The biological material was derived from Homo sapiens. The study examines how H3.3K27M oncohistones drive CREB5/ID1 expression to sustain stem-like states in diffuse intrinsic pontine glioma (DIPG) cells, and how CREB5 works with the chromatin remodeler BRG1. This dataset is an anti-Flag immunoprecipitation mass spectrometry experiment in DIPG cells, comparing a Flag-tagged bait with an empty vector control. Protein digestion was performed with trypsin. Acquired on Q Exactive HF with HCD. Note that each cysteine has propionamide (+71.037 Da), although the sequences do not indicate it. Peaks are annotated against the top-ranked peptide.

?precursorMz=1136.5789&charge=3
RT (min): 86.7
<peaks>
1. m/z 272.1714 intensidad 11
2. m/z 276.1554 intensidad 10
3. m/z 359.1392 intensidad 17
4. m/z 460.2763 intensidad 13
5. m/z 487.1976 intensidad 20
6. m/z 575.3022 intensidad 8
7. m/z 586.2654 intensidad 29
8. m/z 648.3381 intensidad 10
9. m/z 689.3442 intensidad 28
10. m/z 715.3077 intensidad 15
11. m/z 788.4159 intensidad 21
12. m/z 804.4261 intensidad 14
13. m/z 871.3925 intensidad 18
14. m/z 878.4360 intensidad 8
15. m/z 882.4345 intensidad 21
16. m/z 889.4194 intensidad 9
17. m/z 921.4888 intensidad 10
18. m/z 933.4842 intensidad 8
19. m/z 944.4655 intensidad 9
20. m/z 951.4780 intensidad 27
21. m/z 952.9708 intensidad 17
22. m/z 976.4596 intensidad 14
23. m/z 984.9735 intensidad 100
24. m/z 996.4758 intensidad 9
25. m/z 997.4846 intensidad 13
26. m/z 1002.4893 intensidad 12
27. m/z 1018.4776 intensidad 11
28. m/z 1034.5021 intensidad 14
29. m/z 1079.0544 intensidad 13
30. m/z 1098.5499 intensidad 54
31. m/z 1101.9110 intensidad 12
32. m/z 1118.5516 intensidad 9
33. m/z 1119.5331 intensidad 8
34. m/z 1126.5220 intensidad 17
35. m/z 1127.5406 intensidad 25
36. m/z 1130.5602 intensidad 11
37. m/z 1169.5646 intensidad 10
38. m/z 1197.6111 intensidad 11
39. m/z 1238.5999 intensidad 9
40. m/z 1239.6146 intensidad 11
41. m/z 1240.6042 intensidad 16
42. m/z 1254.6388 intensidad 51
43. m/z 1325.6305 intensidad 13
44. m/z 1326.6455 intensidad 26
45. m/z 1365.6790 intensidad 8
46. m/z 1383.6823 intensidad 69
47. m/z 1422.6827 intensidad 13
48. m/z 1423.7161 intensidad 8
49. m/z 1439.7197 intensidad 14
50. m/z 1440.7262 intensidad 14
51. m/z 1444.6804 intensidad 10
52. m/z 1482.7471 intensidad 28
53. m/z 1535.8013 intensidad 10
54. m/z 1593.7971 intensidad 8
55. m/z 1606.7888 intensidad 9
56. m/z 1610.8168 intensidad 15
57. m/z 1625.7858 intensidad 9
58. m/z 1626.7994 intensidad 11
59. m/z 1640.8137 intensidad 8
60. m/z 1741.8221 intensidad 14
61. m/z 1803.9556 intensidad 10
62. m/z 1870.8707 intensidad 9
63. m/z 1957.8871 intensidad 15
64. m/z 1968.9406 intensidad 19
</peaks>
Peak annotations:
984.9735	y21-NH3++
1098.5499	y23++
1968.9406	y21-NH3
1240.6042	y14
1130.5602	parent-H2O+++
1169.5646	y13
1444.6804	y16
878.4360	y10
Shortlist:
1. KPIFDNFRPPPLTPEDVGFASGFSASGTAASAR - 0.60